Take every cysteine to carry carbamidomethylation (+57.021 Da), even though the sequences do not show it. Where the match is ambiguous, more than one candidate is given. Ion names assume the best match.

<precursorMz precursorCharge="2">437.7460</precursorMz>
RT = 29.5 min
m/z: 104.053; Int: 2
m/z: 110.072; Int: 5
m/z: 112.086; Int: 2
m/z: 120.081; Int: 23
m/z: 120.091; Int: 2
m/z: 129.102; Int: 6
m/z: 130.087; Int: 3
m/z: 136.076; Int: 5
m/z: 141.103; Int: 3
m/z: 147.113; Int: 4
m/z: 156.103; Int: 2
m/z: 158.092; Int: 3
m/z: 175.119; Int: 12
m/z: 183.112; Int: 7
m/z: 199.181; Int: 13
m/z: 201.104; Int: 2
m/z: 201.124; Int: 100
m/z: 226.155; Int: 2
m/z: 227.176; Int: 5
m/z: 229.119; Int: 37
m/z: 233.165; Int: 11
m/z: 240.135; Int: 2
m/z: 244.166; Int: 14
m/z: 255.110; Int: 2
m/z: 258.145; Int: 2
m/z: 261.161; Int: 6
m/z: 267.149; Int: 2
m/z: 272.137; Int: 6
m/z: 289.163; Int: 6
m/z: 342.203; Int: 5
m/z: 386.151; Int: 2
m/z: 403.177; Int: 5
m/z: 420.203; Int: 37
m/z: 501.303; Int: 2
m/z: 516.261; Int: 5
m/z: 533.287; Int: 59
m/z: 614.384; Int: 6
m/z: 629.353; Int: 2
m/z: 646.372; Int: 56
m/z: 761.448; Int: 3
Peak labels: {"y1 +R": 175.119, "y2 +N": 289.163, "y3 +M": 420.203, "y4 +L": 533.287, "y4++": 267.149, "y5 +L": 646.372, "b2 +DL": 229.119, "b3 +L": 342.203, "y1-NH3": 158.092, "y2-NH3": 272.137, "y3-NH3": 403.177, "y4-NH3": 516.261, "a2": 201.124, "LL-CO internal": 199.181, "LL internal": 227.176, "imm. M": 104.053, "imm. R-NH3": 112.086}
Putative peptide: DLLLMNR - 99%
PTMs: none
Molecular formula: C37H67N11O11S
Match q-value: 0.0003
Precursor neutral mass: 873.477 Da

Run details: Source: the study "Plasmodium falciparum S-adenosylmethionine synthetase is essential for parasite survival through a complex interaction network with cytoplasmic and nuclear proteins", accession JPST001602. Experimental condition: organism: Plasmodium falciparum; strain: NF54; extract: streptavidin pull-down of biotinylated proteins; method: nanoLC-MS/MS Orbitrap Exploris 480 DDA positive mode. Proteins were subjected to digestion with trypsin. Fragmented using HCD.